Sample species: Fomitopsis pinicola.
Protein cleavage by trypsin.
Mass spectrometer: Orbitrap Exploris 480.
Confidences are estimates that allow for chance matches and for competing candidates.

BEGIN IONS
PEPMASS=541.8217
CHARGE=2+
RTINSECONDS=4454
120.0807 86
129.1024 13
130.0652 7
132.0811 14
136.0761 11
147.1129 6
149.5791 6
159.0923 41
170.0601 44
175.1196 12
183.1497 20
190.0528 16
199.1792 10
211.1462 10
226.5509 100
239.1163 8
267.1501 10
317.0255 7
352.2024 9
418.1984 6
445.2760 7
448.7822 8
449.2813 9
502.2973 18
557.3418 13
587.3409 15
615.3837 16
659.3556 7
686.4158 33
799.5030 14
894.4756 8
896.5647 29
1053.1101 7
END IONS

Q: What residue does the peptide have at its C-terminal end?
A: Lysine [K].

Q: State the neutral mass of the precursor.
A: 1081.629 Da, the result of (m/z minus 1.00728) times 2.

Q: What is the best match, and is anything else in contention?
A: WPLAIGLGGAK
Match confidence: 99%
Other possibilities: nothing close

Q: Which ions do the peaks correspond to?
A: imm W 159.09; y8 686.42; y10 896.56; y6 502.30; y7 615.38; y9 799.50; y1-H2O 129.10; y10++ iso1 449.28; y10++ 448.78; y5 445.28; y1 147.11

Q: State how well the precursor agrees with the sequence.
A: theoretical_mz=541.8215; error=+0.4 ppm.